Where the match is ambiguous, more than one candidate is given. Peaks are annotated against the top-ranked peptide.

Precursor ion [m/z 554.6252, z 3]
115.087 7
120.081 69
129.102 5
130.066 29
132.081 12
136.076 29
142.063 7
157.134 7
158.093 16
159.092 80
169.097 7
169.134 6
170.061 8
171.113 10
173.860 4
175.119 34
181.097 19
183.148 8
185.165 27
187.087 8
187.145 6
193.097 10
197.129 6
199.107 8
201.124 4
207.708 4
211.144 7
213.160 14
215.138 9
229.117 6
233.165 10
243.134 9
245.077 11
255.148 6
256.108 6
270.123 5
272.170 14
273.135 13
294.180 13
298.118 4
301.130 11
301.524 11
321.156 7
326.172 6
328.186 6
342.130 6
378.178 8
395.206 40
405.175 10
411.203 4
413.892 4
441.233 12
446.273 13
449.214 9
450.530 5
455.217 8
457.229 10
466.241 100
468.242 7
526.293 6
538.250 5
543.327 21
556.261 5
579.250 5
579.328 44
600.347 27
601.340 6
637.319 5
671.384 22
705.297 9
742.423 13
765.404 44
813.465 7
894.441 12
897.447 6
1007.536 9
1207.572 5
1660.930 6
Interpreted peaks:
m/z 175.119: y1+ +R
m/z 395.206: y3+ +GY
m/z 466.241: y4+ +A
m/z 579.328: y5+ +L
m/z 765.404: y6+ +W
m/z 894.441: y7+ +E
m/z 1007.536: y8+ +L
m/z 213.160: b2+ +IV
m/z 328.186: b3+ +D
m/z 457.229: b4+ +E
m/z 897.447: b8+
m/z 158.093: y1-NH3+
m/z 321.156: y2-NH3+
m/z 378.178: y3-NH3+
m/z 449.214: y4-NH3+
m/z 637.319: b6-H2O+
m/z 185.165: a2+
m/z 171.113: internal PT-CO
m/z 181.097: internal PT-H2O
m/z 187.145: internal TL-CO
m/z 197.129: internal TL-H2O
m/z 199.107: internal PT
m/z 215.138: internal TL
m/z 243.134: internal LE
m/z 245.077: internal DE
m/z 342.130: internal DEP
m/z 441.233: internal EPTL
m/z 136.076: imm(Y)
m/z 159.092: imm(W)
Best candidate: IVDEPTLEWLAGYR [0.99]
Formula: C77H116N18O23; Calculated monoisotopic mass: 1660.8461 Da; Precursor mass error: +4.6 ppm; Share of listed intensity explained: 55%; Protein's organism: Streptomyces peucetius; Neutral mass: 1660.854 Da; Residues whose order the peaks leave open: I1-V2, P5-T6, G12-Y13

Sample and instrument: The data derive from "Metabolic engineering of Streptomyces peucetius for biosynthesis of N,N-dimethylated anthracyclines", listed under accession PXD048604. Sample: Streptomyces peucetius subsp. caesius. Digest: trypsin. Fragmentation was carried out by HCD, with Q Exactive HF as the instrument.